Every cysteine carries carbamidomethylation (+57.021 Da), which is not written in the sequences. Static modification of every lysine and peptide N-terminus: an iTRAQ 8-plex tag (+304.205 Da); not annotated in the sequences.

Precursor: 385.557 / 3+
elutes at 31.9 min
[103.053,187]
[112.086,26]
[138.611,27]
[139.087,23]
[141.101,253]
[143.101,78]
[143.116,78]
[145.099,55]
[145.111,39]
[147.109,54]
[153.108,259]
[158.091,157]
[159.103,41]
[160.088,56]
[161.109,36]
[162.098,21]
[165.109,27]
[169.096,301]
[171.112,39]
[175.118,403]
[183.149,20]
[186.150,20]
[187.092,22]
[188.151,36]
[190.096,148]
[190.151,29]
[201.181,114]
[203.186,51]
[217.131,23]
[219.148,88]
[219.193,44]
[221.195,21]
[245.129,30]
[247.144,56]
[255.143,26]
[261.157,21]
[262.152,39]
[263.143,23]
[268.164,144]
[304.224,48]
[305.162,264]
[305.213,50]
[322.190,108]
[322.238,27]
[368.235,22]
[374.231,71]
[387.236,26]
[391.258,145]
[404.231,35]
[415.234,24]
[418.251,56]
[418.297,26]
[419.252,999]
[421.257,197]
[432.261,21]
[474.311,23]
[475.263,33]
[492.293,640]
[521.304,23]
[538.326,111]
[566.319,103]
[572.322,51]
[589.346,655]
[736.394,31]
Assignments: 112.086 = Imm-R-NH3; 141.101 = int(PA-CO); 158.091 = y1-NH3; 169.096 = int(PA); 171.112 = int(AV); 175.118 = y1; 219.148 = int(VF-CO); 245.129 = int(FP); 247.144 = int(VF); 268.164 = int(PAV); 305.162 = y2-NH3; 305.213 = intact tag; 322.190 = y2; 391.258 = a1; 404.231 = y3-NH3; 415.234 = int(FPAV); 419.252 = b1; 421.257 = y3; 475.263 = y4-NH3; 492.293 = y4; 538.326 = a2; 566.319 = b2; 572.322 = y5-NH3; 589.346 = y5
Matches:
1. NFPAVFR	0.99
PTMs: only the fixed ones
Elemental formula: C48[13C]7H83N14[15N]O12
Explained intensity: 71%
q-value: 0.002
Protein match: tRNA (guanine-N(7)-)-methyltransferase (Mettl1, Q9Z120)
Observed mass: 1153.649 Da
Order not shown by the fragments: none

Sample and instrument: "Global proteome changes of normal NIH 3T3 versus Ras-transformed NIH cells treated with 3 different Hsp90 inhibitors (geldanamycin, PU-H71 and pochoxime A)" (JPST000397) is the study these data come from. Biological source: Mus musculus. Digestion enzyme: trypsin. Mass spectrometer used: TripleTOF 5600.